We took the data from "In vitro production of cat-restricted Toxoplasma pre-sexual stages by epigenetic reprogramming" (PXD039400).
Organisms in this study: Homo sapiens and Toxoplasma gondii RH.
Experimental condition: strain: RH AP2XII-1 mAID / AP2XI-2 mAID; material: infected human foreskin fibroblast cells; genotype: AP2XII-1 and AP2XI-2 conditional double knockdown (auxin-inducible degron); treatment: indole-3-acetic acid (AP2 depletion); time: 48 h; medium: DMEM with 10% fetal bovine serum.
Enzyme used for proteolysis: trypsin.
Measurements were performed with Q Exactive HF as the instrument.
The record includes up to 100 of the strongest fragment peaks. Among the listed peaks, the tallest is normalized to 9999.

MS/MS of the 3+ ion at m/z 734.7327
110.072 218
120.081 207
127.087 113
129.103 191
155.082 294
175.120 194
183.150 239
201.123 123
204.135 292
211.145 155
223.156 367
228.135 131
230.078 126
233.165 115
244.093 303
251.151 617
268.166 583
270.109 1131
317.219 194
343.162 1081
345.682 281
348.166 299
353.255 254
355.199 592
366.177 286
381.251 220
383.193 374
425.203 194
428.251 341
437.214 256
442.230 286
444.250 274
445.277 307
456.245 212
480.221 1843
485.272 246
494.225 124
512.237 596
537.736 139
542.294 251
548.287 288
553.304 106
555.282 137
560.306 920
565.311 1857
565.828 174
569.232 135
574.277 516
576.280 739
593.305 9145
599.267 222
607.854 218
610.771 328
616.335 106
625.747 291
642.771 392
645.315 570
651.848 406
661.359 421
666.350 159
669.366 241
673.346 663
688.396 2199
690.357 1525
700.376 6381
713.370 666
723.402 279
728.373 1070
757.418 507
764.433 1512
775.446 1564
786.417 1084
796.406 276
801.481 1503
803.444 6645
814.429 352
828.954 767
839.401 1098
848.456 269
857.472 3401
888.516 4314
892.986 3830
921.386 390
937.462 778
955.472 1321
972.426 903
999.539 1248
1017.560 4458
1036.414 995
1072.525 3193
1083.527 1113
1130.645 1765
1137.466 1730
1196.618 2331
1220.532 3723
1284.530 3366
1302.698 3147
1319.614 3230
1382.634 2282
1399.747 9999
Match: HLDNLPLPGDIESLKDQLGK
Reliability: 99%
Calculated monoisotopic mass: 2201.1692 Da | Precursor error: +3.2 ppm | Matched intensity: 59% | Bonds covered: 16 of 19 | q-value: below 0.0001 | Source protein: Putative transmembrane protein (BN1205_014440, A0A0F7UMW9)
Peak labels: immonium H (110.07), y1-H2O (129.10), LP-CO internal (183.15), SL internal (201.12), y2 (204.14), LP internal (211.15), a2 (223.16), NL internal (228.14), DN internal (230.08), DQ internal (244.09), b2 (251.15), PGD internal (270.11), y3 (317.22), LDN internal (343.16), b6 2+ (345.68), b3-H2O (348.17), b3 (366.18), LPGD internal (383.19), y4-NH3 (428.25), y4 (445.28), LDNL internal (456.25), b4 (480.22), LKDQ internal (485.27), PGDIE internal (512.24), y5-H2O (542.29), y5 (560.31), a5 (565.31), y10 2+ (565.83), b5-NH3 (576.28), b5 (593.31), PGDIES internal (599.27), y12 2+ (651.85), y6 (688.40), b6 (690.36), y13 2+ (700.38), a7 (775.45), b7-NH3 (786.42), y7 (801.48), b7 (803.44), y8 (888.52), y9-H2O (999.54), y9 (1017.56), y10 (1130.65), y12 (1302.70), y13 (1399.75)
Probably co-isolated: GPLLVQDVVFTDEM(+15.99)AHFDR, 3+, precursor 735.69. Ions: b2 (155.08), y1 (175.12), b3 (268.17), b4 (381.25), y3 (437.21), y4 (574.28), y5 (645.32), b7 (723.40), y7 (921.39), y8 (1036.41), y9 (1137.47), y10 (1284.53)